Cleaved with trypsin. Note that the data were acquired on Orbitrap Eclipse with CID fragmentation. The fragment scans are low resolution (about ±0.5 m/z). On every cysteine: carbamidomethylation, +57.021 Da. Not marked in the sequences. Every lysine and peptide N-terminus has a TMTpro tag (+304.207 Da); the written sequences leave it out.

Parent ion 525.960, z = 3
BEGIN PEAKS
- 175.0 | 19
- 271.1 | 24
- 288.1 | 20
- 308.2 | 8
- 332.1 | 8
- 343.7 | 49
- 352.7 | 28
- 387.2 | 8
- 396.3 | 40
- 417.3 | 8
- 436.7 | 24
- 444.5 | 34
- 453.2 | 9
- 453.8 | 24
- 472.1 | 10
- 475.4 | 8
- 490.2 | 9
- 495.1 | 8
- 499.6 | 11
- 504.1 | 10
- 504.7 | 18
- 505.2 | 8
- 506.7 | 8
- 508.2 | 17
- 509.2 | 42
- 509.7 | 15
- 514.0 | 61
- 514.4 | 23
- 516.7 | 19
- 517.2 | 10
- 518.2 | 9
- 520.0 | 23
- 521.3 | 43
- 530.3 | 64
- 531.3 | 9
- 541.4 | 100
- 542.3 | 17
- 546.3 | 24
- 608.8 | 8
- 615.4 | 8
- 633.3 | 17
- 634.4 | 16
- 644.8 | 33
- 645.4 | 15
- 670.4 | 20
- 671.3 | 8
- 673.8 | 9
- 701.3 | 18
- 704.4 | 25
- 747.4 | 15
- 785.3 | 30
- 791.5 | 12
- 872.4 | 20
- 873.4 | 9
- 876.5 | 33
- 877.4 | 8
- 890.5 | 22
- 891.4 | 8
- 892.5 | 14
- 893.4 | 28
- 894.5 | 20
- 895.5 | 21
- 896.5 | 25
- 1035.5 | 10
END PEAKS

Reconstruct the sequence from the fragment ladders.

The precursor, m/z 525.960 with charge state 3+, has neutral mass 1574.858 Da.

From a start of water plus a proton (19.018), the y ions read from the C-terminal end:
y1 175.0: +156.0 = R
y2 288.1: +113.1 = L/I
y ion 541.4: +253.3 = a gap that could be P + R
y ion 670.4: +129.0 = E
y ion 785.3: +114.9 = D
y ion 872.4: +87.1 = S
Last y ion to whole peptide (MH+): 703.5 = an unassigned stretch

From a start of one proton (1.007), the b ions read from the N-terminal end:
b2 475.4: +474.4 = a gap that could be A + V, or G + L/I, after taking off the terminal +304.21
b3 546.3: +70.9 = A
b4 633.3: +87.0 = S
b5 704.4: +71.1 = A
b6 791.5: +87.1 = S
b8 1035.5: +244.0 = a gap that could be D + E, or F + P, or L/I + M, or M(+15.99) + P

From these steps alone: <gap 474.4>ASASDE<gap 253.3>LR. L stands for leucine or isoleucine, which have the same mass.

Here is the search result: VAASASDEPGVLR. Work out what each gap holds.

(+304.21)-VA weighs 474.313, for the gap of 474.4.
PGV weighs 253.143, for the gap of 253.3.
Whole peptide: calculated 1574.859 Da, measured 1574.858.

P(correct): 0.99
Fragment annotation: 175.0 = y1; 288.1 = y2; 541.4 = y5; 670.4 = y6; 785.3 = y7; 872.4 = y8; 436.7 = y8 2+; 475.4 = b2; 546.3 = b3; 633.3 = b4; 704.4 = b5; 791.5 = b6; 396.3 = b6 2+; 453.8 = b7 2+; 1035.5 = b8; 644.8 = b11 2+; 701.3 = b12 2+; 615.4 = b4-H2O; 509.2 = b8-H2O 2+; 542.3 = y5 iso1; 671.3 = y6 iso1; 873.4 = y8 iso1